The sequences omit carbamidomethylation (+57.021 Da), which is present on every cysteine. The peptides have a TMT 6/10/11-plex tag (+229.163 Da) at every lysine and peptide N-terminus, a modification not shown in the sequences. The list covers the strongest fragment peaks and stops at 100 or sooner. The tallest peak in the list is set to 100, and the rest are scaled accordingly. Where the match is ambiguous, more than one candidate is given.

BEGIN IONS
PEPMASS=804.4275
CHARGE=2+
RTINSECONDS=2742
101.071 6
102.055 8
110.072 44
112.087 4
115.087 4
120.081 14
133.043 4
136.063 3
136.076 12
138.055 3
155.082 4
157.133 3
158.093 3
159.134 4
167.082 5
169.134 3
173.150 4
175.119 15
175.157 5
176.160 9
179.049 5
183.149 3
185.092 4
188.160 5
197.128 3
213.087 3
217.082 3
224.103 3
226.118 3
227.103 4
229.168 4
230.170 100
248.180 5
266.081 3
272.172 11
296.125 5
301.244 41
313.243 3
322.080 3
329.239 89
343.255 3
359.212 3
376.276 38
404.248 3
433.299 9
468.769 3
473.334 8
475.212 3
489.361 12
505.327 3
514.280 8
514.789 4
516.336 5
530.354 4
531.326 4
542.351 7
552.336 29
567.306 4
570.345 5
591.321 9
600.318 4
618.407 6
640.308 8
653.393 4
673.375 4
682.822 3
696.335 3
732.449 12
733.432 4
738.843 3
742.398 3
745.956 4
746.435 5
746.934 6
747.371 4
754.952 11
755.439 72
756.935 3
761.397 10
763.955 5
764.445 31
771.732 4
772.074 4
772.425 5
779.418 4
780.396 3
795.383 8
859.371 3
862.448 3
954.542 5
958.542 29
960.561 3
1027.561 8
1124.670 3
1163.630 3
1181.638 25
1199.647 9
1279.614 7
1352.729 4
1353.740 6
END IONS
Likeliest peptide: VPGS[+79.9663]PENELK
Confidence: high
Molecular formula: C62[13C]8H117N14[15N]2O24P
Error: +1.9 ppm
Bonds covered: 7 of 9
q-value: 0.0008
Observed mass: 1606.840 Da
Fragment matches:
376.276: y1
489.361: y2
618.407: y3
732.449: y4
958.542: y6
1279.614: y9
640.308: y9^2
329.239: b1
747.371: b5
1027.561: y7-H3PO4
514.280: y7-H3PO4^2
1181.638: y9-H3PO4
591.321: y9-H3PO4^2
552.336: b4-H3PO4
301.244: a1
755.439: p-H3PO4^2
155.082: PG internal
227.103: PE internal
322.080: PGS[+79.9663] internal
102.055: immonium E
230.170: tag ion

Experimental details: Organism of origin: Mus musculus. Sample details: material: liver; extract: phosphopeptides (IMAC enrichment). Proteolysis: trypsin. Peptides were fragmented with HCD and the spectra were recorded on Q Exactive Plus.